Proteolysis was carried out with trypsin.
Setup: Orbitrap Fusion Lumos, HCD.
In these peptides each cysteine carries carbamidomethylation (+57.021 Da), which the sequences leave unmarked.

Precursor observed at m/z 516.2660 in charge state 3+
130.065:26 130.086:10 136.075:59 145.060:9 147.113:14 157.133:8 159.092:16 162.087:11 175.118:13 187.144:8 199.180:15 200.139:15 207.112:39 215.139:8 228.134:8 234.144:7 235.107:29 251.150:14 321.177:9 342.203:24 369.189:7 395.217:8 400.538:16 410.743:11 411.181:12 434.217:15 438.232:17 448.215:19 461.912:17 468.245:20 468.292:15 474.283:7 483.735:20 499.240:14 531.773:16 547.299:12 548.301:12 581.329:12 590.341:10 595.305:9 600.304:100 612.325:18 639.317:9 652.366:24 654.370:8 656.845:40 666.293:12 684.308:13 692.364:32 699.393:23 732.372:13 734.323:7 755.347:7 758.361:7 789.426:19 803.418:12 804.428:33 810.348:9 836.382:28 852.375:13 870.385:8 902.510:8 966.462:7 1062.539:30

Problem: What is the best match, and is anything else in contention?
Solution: YAIHCIHAIFSSK 99%

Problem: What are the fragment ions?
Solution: 130.09 -> y1-NH3, 136.08 -> imm(Y), 147.11 -> y1, 207.11 -> a2, 234.14 -> y2, 235.11 -> b2, 251.15 -> internal IH, 321.18 -> y3, 395.22 -> y7 2+, 400.54 -> y10 3+, 411.18 -> internal IHC, 438.23 -> y11 3+, 448.22 -> b7 2+, 461.91 -> y12 3+, 468.25 -> y4, 483.74 -> b8 2+, 531.77 -> y9 2+, 581.33 -> y5, 600.30 -> y10 2+, 652.37 -> y6, 656.85 -> y11 2+, 692.36 -> y12 2+, 758.36 -> b6, 789.43 -> y7, 902.51 -> y8, 966.46 -> b8, 1062.54 -> y9